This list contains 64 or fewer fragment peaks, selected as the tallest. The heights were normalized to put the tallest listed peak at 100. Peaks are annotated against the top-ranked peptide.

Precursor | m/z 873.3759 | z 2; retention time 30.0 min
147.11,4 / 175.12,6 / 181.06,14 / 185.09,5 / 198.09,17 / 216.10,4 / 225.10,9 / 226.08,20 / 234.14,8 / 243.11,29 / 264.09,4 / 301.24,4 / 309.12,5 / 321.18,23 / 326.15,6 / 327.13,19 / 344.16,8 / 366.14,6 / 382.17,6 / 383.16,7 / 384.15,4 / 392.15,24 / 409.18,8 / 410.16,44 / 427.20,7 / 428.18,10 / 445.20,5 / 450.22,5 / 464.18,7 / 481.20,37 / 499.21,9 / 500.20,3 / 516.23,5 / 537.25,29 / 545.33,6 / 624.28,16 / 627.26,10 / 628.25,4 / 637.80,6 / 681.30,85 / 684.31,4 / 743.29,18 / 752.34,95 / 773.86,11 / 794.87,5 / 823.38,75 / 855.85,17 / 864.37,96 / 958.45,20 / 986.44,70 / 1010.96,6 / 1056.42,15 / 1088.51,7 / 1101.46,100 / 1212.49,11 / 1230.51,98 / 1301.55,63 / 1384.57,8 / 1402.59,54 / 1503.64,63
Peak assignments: 147.11 [y1], 198.09 [int(NT-H2O)], 216.10 [int(NT)], 225.10 [b2-H2O], 226.08 [b2-NH3], 234.14 [y2], 243.11 [b2], 321.18 [y3], 326.15 [b3-H2O], 327.13 [b3-NH3], 344.16 [b3], 427.20 [b4-H2O], 428.18 [b4-NH3], 445.20 [b4], 450.22 [y4], 499.21 [b5-NH3], 537.25 [y5], 624.28 [y6], 627.26 [b6-H2O], 628.25 [b6-NH3], 681.30 [y7], 743.29 [b7-NH3], 752.34 [y8], 823.38 [y9], 864.37 [parent-H2O++], 986.44 [y10], 1101.46 [y11], 1212.49 [y12-H2O], 1230.51 [y12], 1301.55 [y13], 1384.57 [y14-H2O], 1402.59 [y14], 1503.64 [y15]
Sequences that fit:
1. QNTTAEDYAAGSSESSK (0.99)
Mods: none; Matched intensity: 79%; Bond coverage: 15 of 16; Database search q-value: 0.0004; Order not fixed by the main ion series: Q1-N2

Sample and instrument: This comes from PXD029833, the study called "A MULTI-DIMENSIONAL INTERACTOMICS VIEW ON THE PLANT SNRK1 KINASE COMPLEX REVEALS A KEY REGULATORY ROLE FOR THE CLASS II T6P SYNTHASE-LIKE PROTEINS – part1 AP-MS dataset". This sample is of Arabidopsis thaliana origin. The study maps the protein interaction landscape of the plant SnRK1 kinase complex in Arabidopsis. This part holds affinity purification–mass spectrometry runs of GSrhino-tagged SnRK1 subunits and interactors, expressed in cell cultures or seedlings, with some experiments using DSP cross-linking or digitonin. Digestion protease: trypsin.